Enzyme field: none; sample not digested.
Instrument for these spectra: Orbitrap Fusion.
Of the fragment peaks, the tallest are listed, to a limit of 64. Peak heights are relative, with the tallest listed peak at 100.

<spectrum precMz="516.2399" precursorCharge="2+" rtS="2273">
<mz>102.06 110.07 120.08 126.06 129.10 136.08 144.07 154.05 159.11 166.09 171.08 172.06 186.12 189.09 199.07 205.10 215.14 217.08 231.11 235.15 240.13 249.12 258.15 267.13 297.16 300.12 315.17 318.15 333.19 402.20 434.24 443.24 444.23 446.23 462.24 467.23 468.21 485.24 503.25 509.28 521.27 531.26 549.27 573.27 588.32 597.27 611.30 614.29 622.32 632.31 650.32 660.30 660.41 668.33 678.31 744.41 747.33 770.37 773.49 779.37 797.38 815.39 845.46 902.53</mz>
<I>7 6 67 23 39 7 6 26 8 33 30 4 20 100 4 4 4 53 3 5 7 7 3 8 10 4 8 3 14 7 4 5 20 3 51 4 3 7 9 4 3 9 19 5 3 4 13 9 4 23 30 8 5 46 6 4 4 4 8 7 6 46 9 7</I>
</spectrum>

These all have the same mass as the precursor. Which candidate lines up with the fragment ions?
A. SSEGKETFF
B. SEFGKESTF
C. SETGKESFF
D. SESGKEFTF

B, i.e. SEFGKESTF. Ion matches (b and y): 1 for A, 8 for B, 4 for C and 4 for D.

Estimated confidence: 99%
Peak assignments:
- 102.06: Imm-E
- 120.08: Imm-F
- 166.09: y1
- 186.12: int GK
- 189.09: a2
- 199.07: b2-H2O
- 205.10: int FG
- 217.08: b2
- 240.13: int KE-H2O
- 249.12: y2-H2O
- 258.15: int KE
- 267.13: y2
- 297.16: int GKE-H2O
- 315.17: int GKE
- 333.19: int FGK
- 402.20: int GKES
- 446.23: int KEST
- 462.24: int EFGK
- 521.27: a5
- 531.26: b5-H2O
- 549.27: b5
- 611.30: y5
- 650.32: y6-H2O
- 660.30: b6-H2O
- 668.33: y6
- 678.31: b6
- 747.33: b7-H2O
- 797.38: y7-H2O
- 815.39: y7